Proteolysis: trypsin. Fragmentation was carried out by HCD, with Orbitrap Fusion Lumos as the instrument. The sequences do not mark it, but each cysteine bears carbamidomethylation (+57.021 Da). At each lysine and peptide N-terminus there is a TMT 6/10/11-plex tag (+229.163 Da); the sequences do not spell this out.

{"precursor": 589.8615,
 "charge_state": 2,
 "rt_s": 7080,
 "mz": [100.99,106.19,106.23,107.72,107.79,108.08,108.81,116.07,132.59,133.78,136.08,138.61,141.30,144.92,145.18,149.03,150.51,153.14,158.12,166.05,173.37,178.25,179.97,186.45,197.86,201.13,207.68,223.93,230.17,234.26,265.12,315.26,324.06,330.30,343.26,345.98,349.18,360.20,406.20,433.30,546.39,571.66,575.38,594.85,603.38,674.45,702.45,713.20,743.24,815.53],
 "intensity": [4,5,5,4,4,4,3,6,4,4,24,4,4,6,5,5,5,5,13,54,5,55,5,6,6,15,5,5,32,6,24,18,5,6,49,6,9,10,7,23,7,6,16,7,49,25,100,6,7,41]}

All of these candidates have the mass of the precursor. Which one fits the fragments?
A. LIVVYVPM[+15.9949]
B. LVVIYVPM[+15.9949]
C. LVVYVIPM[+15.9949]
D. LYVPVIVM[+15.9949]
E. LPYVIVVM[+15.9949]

Best fit: E

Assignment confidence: confident, 99%
Ions assigned: 166.05 = y1, 265.12 = y2, 343.26 = b1, 603.38 = b3, 702.45 = b4, 815.53 = b5, 201.13 = y2-CH4SO, 315.26 = a1, 575.38 = a3, 674.45 = a4, 360.20 = PYV internal, 136.08 = immonium Y, 230.17 = intact tag